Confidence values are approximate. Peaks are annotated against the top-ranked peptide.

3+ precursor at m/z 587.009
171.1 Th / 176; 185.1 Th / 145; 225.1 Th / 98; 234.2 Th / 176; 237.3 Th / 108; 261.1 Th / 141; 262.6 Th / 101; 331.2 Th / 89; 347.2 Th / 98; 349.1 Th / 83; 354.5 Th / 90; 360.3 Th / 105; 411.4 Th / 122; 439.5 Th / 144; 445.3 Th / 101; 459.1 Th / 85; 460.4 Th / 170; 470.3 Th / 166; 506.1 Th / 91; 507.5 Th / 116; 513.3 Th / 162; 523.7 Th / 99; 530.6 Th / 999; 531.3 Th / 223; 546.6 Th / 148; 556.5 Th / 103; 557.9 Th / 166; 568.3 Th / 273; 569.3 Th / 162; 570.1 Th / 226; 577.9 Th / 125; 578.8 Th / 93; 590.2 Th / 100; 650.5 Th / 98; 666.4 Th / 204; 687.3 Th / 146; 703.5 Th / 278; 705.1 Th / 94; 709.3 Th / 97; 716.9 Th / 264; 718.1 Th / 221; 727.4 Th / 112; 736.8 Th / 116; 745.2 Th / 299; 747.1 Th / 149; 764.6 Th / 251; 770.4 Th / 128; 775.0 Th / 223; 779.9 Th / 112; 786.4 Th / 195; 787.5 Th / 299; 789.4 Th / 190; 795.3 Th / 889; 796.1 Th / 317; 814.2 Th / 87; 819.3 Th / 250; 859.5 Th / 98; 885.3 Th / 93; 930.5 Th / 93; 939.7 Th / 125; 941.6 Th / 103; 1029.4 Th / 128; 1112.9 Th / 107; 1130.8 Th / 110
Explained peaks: y2 (234.2), y3 (347.2), y4 (460.4), y6 (703.5), y8 (939.7), y11^2 (666.4), y12^2 (716.9), y14^2 (795.3), y14^3 (530.6), b2 (171.1), b12^2 (650.5), y8^2 or b9-H2O^2 (470.3)
Candidate peptides:
1. AVVGTTYKHVKDLLSK - confident
Mods: none | Explained intensity: 33% | Bond coverage: 8 of 15 | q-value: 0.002 | Protein match: Caprin family member 2 (Caprin2, A0ABK0M449) | Position in protein: 301-316 | Organism: Rattus norvegicus | Precursor neutral mass: 1758.005 Da | Stretches of unproven order: A1-V2, V3-G4, T6-K8, H9-V10, K11-D12, S15-K16

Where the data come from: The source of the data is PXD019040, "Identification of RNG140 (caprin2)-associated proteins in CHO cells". Derived from Rattus norvegicus. The study looks for proteins that associate with the RNA-binding protein RNG140 (caprin2), which is involved in translational regulation. CHO cells stably expressing GFP or RNG140-GFP were immunoprecipitated with anti-GFP, and the co-precipitated proteins were identified by mass spectrometry. Digestion: trypsin. These spectra were measured on LTQ Orbitrap Elite. MS2 resolution: low (0.5 m/z tolerance).